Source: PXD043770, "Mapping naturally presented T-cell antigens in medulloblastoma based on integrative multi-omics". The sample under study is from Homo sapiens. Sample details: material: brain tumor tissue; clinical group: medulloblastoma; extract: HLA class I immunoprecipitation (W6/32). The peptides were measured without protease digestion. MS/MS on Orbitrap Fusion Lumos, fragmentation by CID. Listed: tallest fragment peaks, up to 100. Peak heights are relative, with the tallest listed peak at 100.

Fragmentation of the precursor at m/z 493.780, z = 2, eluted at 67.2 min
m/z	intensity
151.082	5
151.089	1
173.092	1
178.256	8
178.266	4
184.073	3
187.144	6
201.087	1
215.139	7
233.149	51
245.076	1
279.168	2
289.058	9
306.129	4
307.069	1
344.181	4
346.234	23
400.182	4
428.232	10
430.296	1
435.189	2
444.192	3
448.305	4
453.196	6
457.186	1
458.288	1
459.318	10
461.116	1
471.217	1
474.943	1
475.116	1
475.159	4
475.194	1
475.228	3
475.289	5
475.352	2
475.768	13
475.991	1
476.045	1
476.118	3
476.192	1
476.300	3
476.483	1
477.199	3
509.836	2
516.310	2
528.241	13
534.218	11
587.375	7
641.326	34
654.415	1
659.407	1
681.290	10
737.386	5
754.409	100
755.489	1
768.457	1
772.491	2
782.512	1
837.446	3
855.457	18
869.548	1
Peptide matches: {"AEAQQLITI": "99%"}
PTMs: none
Molecular formula: C43H75N11O15
Calculated monoisotopic mass: 985.5444 Da
Matched intensity: 64%
Bond coverage: 6 of 8
Protein: Coatomer subunit alpha (COPA, P53621)
Species: Homo sapiens
Observed mass: 985.545 Da
Stretches of unproven order: A1-E2, A3-Q4
Fragment ions:
173.092  a2
201.087  b2
215.139  y2-H2O
233.149  y2
346.234  y3
400.182  b4
459.318  y4
528.241  b5
587.375  y5
641.326  b6
737.386  b7-NH3
754.409  b7
768.457  y7-H2O
837.446  b8-H2O
855.457  b8
Apparently also in the isolation window: TLLNVIKSV, 2+, precursor 493.82. Ions: b6 654.415, y6 659.407, y7 772.491, b7 782.512, b8 869.548